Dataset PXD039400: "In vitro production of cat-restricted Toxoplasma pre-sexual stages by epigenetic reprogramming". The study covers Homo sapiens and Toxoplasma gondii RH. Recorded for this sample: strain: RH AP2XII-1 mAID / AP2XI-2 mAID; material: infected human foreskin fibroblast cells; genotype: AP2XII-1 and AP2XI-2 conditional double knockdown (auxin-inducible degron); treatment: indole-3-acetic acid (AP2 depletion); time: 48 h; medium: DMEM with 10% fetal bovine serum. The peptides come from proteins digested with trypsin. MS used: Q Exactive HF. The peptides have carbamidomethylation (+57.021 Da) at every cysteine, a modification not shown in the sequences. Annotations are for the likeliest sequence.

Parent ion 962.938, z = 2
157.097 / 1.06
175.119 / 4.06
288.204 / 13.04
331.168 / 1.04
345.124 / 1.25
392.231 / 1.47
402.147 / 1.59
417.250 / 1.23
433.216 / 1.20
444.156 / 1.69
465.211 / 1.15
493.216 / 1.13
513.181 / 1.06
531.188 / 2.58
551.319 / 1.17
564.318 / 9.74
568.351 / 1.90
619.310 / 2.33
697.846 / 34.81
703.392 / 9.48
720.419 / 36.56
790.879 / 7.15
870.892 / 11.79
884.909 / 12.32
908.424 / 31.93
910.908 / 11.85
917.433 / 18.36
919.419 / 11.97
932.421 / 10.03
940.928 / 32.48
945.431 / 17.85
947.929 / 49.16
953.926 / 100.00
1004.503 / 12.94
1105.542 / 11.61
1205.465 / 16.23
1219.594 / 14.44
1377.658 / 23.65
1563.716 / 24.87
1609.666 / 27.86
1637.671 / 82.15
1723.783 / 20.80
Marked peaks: 157.097 = a2, 175.119 = y1, 288.204 = y2, 345.124 = b3, 402.147 = b4, 417.250 = y3, 444.156 = int(PCGE), 513.181 = b5-H2O, 531.188 = b5, 564.318 = y4, 697.846 = y11++, 703.392 = y5-NH3, 720.419 = y5, 790.879 = y13++, 870.892 = y14++, 910.908 = y15-NH3++, 919.419 = y15++, 953.926 = parent-H2O++, 1004.503 = y7-NH3, 1105.542 = y8-NH3, 1205.465 = b11, 1219.594 = y9-NH3, 1377.658 = y11-NH3, 1563.716 = y13-NH3, 1609.666 = a14, 1637.671 = b14
Hits:
1. SPCGEGTNTWDRFELR (99%)
Modifications: only the fixed ones | Formula: C81H121N25O28S | Calculated monoisotopic mass: 1923.8534 Da | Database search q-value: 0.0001 | Precursor neutral mass: 1923.861 Da